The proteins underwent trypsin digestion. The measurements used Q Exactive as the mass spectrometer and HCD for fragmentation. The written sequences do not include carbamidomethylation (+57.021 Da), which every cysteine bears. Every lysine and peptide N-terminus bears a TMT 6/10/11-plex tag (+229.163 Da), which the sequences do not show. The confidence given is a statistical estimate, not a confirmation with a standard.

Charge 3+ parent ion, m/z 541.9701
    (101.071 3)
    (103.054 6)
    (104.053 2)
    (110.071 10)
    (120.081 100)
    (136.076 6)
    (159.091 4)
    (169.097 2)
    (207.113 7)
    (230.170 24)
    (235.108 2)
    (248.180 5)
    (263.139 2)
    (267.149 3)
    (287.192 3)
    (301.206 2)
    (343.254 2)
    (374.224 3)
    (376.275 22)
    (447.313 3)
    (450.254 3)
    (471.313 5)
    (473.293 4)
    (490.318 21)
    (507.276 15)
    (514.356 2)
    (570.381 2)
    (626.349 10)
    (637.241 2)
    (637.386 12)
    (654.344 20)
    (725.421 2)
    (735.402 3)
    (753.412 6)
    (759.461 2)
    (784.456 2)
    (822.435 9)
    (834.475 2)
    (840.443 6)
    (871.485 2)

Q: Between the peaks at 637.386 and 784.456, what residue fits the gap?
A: The separation is 147.070, consistent with phenylalanine (F) at residue mass 147.068.

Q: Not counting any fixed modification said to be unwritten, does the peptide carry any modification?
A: No, there is none to report.

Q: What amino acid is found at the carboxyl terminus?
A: The residue is lysine (K).

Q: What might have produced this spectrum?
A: GYGFVSFFNK
Probability: 0.99

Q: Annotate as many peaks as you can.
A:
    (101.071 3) none
    (103.054 6) none
    (104.053 2) none
    (110.071 10) none
    (120.081 100) immonium F
    (136.076 6) immonium Y
    (159.091 4) none
    (169.097 2) none
    (207.113 7) internal SF-CO
    (230.170 24) tag ion
    (235.108 2) internal SF
    (248.180 5) none
    (263.139 2) none
    (267.149 3) none
    (287.192 3) b1
    (301.206 2) none
    (343.254 2) none
    (374.224 3) none
    (376.275 22) y1
    (447.313 3) none
    (450.254 3) b2
    (471.313 5) none
    (473.293 4) y2-NH3
    (490.318 21) y2
    (507.276 15) b3
    (514.356 2) none
    (570.381 2) none
    (626.349 10) a4
    (637.241 2) none
    (637.386 12) y3
    (654.344 20) b4
    (725.421 2) a5
    (735.402 3) b5-H2O
    (753.412 6) b5
    (759.461 2) none
    (784.456 2) y4
    (822.435 9) b6-H2O
    (834.475 2) none
    (840.443 6) b6
    (871.485 2) y5

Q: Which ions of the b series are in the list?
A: b1, b2, b3, b4, b5 and b6.